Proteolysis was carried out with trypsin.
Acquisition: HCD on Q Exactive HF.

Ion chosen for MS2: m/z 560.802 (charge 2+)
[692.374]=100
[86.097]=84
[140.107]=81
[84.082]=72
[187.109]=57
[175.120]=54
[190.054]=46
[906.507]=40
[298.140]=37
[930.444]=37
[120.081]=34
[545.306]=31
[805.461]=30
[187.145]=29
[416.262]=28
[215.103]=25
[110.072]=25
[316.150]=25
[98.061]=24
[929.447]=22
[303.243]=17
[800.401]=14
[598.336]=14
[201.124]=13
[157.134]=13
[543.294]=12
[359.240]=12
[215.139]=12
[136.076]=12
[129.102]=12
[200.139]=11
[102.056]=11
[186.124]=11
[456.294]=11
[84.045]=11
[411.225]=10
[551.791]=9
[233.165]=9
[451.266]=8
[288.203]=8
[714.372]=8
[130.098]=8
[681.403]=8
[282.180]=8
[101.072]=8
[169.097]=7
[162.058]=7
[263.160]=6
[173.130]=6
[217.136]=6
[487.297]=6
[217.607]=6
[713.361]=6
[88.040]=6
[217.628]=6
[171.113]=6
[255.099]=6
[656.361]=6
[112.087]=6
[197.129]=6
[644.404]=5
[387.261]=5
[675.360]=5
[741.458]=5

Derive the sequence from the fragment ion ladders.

Precursor neutral mass is 1119.589 Da (m/z 560.802, charge state 2+).

Starting from water plus a proton (19.018), the y series reads from the C-terminus:
y1 175.120: +156.102 = R
y 359.240: +184.120 = a gap (could be A + L/I, in either order)
y 416.262: +57.022 = G
y 545.306: +129.044 = E
y 692.374: +147.068 = F
y 805.461: +113.087 = L/I
y 906.507: +101.046 = T
Delta mass, final y ion to intact peptide (MH+): 214.09 = a gap (could be D + V, in either order)

b-ion series, N-terminus onward, starting at 1.007 (a proton):
b2 215.103: +214.096 = a gap (could be D + V, in either order)
b3 316.150: +101.047 = T

Putting the steps together: {214.096}TLFEG{184.120}R. This is not a full sequence. Read L as L or I.

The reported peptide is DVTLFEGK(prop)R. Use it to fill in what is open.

214.096 = DV (calculated 214.095)
184.120 = K(prop) (calculated 184.121)
Its calculated mass is 1119.592 Da, and the precursor gives 1119.589.

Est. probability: 0.90
Ion assignments: 84.045 immonium E-H2O, 86.097 immonium L/I, 88.040 a1, 102.056 immonium E, 112.087 immonium R-NH3, 120.081 immonium F, 173.130 int VT-CO, 175.120 y1, 187.109 a2, 187.145 int TL-CO, 197.129 int TL-H2O, 201.124 int VT, 215.103 b2, 215.139 int TL, 298.140 b3-H2O, 316.150 b3, 359.240 y2, 411.225 b4-H2O, 416.262 y3, 545.306 y4, 692.374 y5, 805.461 y6, 906.507 y7